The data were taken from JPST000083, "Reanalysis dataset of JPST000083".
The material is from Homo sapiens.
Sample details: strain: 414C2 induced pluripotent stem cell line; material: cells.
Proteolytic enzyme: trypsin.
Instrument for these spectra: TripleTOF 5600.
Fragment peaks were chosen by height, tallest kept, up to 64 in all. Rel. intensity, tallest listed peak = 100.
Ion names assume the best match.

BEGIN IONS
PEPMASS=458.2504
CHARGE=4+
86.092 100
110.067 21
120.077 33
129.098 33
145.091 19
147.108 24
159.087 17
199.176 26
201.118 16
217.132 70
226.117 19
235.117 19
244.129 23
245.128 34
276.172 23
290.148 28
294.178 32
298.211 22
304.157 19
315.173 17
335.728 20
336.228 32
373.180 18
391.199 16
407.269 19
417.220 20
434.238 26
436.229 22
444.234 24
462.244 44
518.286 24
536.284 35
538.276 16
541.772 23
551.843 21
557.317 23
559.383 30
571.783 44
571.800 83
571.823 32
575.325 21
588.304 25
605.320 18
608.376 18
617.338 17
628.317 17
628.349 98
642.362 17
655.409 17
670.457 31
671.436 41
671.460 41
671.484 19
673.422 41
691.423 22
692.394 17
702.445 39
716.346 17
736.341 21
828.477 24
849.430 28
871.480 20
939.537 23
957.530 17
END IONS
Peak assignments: 294.178 is y2+ +FK | 407.269 is y3+ +L | 691.423 is y6+ +NVA | 828.477 is y7+ +H | 957.530 is y8+ +E | 536.284 is y9++ +N | 571.800 is y10++ +A | 628.349 is y11++ +L | 244.129 is b3+ +ATA | 315.173 is b4+ +A | 462.244 is b5+ +F | 575.325 is b6+ +I | 276.172 is y2-H2O+ | 871.480 is y16-NH3++ | 226.117 is b3-H2O+ | 444.234 is b5-H2O+ | 557.317 is b6-H2O+ | 391.199 is internal TAAF
Interpretation: ATAAFILANEHNVALFK [near certain, 99%]
Mods: none
Formula: C85H132N22O23
Calculated mass: 1828.9836 Da
Error: -6.0 ppm
Neutral mass: 1828.972 Da